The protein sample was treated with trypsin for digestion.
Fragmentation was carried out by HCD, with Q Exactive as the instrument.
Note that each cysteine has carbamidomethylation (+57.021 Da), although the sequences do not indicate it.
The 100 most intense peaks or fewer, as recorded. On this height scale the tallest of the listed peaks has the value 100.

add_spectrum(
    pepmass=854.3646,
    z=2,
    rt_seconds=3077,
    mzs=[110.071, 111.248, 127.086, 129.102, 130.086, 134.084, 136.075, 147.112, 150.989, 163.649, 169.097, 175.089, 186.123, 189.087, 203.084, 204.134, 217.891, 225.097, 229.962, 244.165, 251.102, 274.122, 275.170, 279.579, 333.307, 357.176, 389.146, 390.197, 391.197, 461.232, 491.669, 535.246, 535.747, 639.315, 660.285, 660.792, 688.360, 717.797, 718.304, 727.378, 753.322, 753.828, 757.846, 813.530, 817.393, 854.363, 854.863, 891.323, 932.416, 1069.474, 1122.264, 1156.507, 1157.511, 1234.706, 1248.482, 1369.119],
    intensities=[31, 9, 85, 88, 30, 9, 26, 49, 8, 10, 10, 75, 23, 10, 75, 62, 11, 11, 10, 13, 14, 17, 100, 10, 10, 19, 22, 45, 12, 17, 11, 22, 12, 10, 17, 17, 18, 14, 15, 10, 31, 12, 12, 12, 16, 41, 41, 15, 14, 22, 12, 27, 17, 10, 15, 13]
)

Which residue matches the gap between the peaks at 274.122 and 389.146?
The spacing of 115.024 matches aspartate (D), whose residue mass is 115.027.

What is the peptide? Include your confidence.
AMADYSHDENLADAGK, probability 0.99

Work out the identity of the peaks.
- 275.170: y3
- 129.102: y1-H2O
- 175.089: a2
- 203.084: b2
- 204.134: y2
- 147.112: y1
- 390.197: y4
- 854.363: p^2+
- 854.863: p^2+ iso1
- 753.322: y14^2+
- 110.071: imm H
- 130.086: y1-NH3
- 1156.507: y11
- 136.075: imm Y
- 186.123: y2-H2O
- 1069.474: y10
- 535.246: y10^2+
- 389.146: b4
- 357.176: internal-ENL
- 688.360: y7
- 274.122: b3
- 461.232: y5
- 660.285: y12^2+
- 660.792: y12^2+ iso1
- 1157.511: y11 iso1
- 817.393: y8
- 718.304: y13^2+ iso1
- 891.323: b8
- 932.416: y9
- 717.797: y13^2+
- 251.102: internal-YS
- 535.747: y10^2+ iso1
- 753.828: y14^2+ iso1
- 391.197: y4 iso1
- 225.097: internal-SH

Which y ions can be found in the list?
y1, y2, y3, y4, y5, y7, y8, y9, y10, y11, y12, y13 and y14.

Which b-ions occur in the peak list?
b2, b3, b4 and b8.